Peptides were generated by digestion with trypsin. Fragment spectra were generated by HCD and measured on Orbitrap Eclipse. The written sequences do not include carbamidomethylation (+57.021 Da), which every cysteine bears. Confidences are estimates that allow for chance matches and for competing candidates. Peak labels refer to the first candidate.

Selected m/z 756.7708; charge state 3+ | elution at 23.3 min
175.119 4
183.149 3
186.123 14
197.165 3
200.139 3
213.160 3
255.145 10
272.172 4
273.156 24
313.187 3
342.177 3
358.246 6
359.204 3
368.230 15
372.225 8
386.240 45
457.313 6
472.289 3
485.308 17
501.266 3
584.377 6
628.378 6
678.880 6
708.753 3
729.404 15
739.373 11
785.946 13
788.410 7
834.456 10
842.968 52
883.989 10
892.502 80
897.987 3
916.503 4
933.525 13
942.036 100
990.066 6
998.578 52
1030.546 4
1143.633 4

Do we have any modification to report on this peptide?
Nope.

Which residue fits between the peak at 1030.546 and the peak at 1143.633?
That is a gap of 113.087, so it matches leucine or isoleucine (L/I) (residue mass 113.084).

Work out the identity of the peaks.
175.119	y1 +R
272.172	y2 +P
359.204	y3 +S
472.289	y4 +I
628.378	y6 +GV
788.410	y7 +C
916.503	y8 +K
1030.546	y9 +N
1143.633	y10 +L
678.880	y12++ +GR
729.404	y13++ +T
785.946	y14++ +L
842.968	y15++ +N
892.502	y16++ +V
942.036	y17++ +V
998.578	y18++ +I
708.753	y19+++ +K
273.156	b3 +SGK
386.240	b4 +I
485.308	b5 +V
584.377	b6 +V
342.177	y3-NH3
834.456	y15-NH3++
883.989	y16-NH3++
933.525	y17-NH3++
255.145	b3-H2O
368.230	b4-H2O
990.066	b19-H2O++
358.246	a4
457.313	a5
186.123	int GK
213.160	int IV
313.187	int VVN

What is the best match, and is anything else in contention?
SGKIVVNLTGRLNKCGVISPR (confident)